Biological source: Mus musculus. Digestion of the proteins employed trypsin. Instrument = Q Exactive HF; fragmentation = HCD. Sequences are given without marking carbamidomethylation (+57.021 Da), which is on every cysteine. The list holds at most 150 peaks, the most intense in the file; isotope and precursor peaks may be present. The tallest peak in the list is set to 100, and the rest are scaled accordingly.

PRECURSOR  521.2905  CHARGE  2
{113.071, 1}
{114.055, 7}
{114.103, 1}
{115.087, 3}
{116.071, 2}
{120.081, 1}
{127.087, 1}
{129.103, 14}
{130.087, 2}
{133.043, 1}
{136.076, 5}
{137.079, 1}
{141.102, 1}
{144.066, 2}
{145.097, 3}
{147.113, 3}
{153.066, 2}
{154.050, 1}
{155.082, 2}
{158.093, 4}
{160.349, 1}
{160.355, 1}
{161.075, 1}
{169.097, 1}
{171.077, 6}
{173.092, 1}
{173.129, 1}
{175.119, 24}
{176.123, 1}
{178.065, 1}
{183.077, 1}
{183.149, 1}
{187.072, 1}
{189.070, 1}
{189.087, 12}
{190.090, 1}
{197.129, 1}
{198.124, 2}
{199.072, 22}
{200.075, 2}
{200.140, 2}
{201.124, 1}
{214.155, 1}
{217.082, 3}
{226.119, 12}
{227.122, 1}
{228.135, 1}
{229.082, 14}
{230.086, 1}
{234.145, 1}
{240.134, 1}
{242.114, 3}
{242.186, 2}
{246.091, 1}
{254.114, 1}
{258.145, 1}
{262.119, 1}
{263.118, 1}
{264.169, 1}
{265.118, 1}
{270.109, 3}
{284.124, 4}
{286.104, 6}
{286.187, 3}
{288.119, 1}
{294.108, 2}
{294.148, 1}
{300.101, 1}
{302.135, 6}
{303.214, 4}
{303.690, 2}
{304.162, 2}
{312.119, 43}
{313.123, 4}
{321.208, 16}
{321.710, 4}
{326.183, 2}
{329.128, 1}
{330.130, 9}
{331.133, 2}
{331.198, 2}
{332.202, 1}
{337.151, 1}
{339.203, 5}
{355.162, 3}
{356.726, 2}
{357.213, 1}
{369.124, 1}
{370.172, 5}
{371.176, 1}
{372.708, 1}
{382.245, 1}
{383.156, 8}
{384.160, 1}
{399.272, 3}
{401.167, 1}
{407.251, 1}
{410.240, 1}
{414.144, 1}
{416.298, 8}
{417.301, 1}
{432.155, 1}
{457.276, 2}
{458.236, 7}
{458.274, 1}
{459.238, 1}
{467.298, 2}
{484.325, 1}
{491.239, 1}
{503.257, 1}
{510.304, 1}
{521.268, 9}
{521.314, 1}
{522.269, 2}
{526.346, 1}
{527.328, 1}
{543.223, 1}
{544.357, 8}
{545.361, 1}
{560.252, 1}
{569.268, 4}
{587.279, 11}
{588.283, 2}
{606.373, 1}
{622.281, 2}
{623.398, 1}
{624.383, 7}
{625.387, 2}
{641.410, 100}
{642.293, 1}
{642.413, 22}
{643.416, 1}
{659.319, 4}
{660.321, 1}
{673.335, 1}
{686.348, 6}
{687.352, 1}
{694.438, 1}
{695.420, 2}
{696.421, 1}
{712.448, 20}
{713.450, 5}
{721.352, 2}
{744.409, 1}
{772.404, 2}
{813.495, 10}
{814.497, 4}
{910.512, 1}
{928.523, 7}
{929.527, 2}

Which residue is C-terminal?
Arginine (R).

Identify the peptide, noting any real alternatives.
(ac)-ADTAPQLKR, probability 99%

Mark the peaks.
- b1, 114.055
- int(AP-CO), 141.102
- int(TA-CO), 145.097
- int(TA-H2O), 155.082
- y1-NH3, 158.093
- int(AP), 169.097
- int(TA), 173.092
- y1, 175.119
- y1 M+1, 176.123
- int(DT-CO), 189.087
- int(DT-CO) M+1, 190.090
- int(PQ-CO), 198.124
- int(DT-H2O), 199.072
- int(DT-H2O) M+1, 200.075
- int(DT), 217.082
- int(PQ), 226.119
- int(PQ) M+1, 227.122
- b2, 229.082
- b2 M+1, 230.086
- int(LK), 242.186
- y4-NH3^2, 264.169
- int(DTA-H2O), 270.109
- y2-NH3, 286.187
- int(DTA), 288.119
- a3, 302.135
- y2, 303.214
- b3-H2O, 312.119
- b3-H2O M+1, 313.123
- y5^2, 321.208
- y5^2 M+1, 321.710
- b3, 330.130
- b3 M+1, 331.133
- int(PQL), 339.203
- y6^2, 356.726
- b4-H2O, 383.156
- b4-H2O M+1, 384.160
- y3-NH3, 399.272
- b4, 401.167
- y7^2, 407.251
- int(APQL), 410.240
- y3, 416.298
- y3 M+1, 417.301
- int(PQLK), 467.298
- y4-H2O, 526.346
- y4-NH3, 527.328
- y4, 544.357
- y4 M+1, 545.361
- y5-NH3, 624.383
- y5-NH3 M+1, 625.387
- y5, 641.410
- y5 M+1, 642.413
- y5 M+2, 643.416
- y6-NH3, 695.420
- y6-NH3 M+1, 696.421
- y6, 712.448
- y6 M+1, 713.450
- b7-H2O, 721.352
- y7, 813.495
- y7 M+1, 814.497
- y8-H2O, 910.512
- y8, 928.523
- y8 M+1, 929.527

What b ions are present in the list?
b1, b2, b3 and b4.

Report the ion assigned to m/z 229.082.
The ion b2 accounts for m/z 229.082: the first 2 residues (AD), charge 1+.